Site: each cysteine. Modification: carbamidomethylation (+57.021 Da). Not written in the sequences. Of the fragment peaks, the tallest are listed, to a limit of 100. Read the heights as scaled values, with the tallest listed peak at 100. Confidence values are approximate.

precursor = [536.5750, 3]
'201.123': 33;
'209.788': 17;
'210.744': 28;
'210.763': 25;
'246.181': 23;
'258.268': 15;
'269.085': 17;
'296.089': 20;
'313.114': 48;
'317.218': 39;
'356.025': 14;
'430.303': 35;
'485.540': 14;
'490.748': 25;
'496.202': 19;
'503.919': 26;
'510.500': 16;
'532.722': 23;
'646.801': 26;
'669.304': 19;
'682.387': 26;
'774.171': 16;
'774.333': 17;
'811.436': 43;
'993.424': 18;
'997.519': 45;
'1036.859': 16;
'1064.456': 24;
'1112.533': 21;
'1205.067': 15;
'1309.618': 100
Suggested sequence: SLT[Phospho]NDWEDHLAVK
Probability: 80%
Lower-ranked matches: S[Phospho]LTNDWEDHLAVK [20%]
The doubt is over which residue is modified.
Observed mass: 1606.703 Da
Marked peaks, taking the likeliest candidate: b2 = 201.12, y2 = 246.18, y3 = 317.22, y4 = 430.30, y8-NH3++ = 490.75, parent-H3PO4+++ = 503.92, y6 = 682.39, y7 = 811.44, y8 = 997.52, y9 = 1112.53, y11-H3PO4 = 1309.62

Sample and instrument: The material is from Homo sapiens. Protease: trypsin. What were the spectra measured on? Q Exactive HF-X. Fragment m/z values are singly charged equivalents where a charge could be assigned, and as recorded otherwise.